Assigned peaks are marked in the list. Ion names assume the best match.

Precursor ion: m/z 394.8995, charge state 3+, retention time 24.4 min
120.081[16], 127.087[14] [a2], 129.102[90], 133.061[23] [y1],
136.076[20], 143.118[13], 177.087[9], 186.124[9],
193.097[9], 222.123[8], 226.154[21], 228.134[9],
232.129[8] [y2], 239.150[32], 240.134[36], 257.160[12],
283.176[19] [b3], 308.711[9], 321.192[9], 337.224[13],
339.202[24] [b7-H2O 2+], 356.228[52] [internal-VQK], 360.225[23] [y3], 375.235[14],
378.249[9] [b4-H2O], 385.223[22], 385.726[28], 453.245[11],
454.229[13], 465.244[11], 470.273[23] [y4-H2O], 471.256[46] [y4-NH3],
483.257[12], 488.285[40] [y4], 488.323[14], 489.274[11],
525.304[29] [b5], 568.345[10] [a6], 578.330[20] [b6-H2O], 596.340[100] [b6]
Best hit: GPKIEAVQKVN, probability 0.99
PTMs: none; Molecular formula: C52H91N15O16; Precursor error: -0.1 ppm; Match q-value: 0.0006; Species: Homo sapiens; Peptide ends: one end was not made by the enzyme; Order not shown by the fragments: G1-K3, I4-E5

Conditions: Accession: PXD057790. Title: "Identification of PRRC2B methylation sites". Taxonomy: Homo sapiens. Anti-HA immunoprecipitation from HEK 293T cells; S-trap digestion with chymotrypsin, reduction and alkylation, Oasis HLB cleanup; nanoAcquity nanoLC on Q Exactive Plus, DDA Top10; Proteome Discoverer search for arginine methylation. Recorded for this sample: strain: HEK 293T; extract: chymotrypsin digest. Proteins were proteolysed with chymotrypsin. Method used for fragmentation: HCD.